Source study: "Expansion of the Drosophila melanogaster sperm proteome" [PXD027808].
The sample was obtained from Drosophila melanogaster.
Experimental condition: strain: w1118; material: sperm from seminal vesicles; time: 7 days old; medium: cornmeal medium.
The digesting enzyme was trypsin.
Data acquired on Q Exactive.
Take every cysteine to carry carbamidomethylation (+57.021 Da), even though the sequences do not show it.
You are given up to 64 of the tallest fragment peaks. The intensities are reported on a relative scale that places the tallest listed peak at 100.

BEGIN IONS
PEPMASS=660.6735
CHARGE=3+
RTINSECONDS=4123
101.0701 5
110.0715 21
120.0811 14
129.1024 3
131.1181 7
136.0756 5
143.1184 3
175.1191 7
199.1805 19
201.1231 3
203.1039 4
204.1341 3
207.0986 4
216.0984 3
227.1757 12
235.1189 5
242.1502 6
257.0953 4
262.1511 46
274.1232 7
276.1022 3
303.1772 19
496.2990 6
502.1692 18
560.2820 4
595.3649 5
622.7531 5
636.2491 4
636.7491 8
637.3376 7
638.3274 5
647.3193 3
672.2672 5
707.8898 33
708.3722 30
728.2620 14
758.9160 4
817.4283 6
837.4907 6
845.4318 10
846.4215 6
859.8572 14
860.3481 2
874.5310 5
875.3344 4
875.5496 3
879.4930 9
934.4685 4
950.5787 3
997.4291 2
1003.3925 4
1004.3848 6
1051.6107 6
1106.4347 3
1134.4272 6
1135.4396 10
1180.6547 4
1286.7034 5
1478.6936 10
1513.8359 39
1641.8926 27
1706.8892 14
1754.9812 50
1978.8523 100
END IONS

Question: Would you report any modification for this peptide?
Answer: No reportable modification.

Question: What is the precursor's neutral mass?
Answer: A neutral mass of 1978.999 Da follows from (m/z − 1.00728) × 3.

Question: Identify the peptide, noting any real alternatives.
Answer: ICYEPHETLEIVAHIR (very high)

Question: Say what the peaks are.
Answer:
y1 175.12
y4 496.30
y5 595.36
y7 837.49
y8 950.58
y9 1051.61
y10 1180.65
y12++ 707.89
y14 1706.89
b2 274.12
y14-NH3++ 845.43
immonium H 110.07
immonium Y 136.08

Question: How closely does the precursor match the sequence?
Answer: Referenced to the computed m/z of 660.6718, the error is +2.6 ppm.

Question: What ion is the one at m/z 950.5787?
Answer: At m/z 950.5787: y8, corresponding to the last 8 residues (LEIVAHIR), charge 1+.

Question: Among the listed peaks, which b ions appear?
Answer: b2.

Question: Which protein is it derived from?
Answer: Dynein heavy chain at 16F (Dhc16F, Q9VWZ3), residues 664 to 679.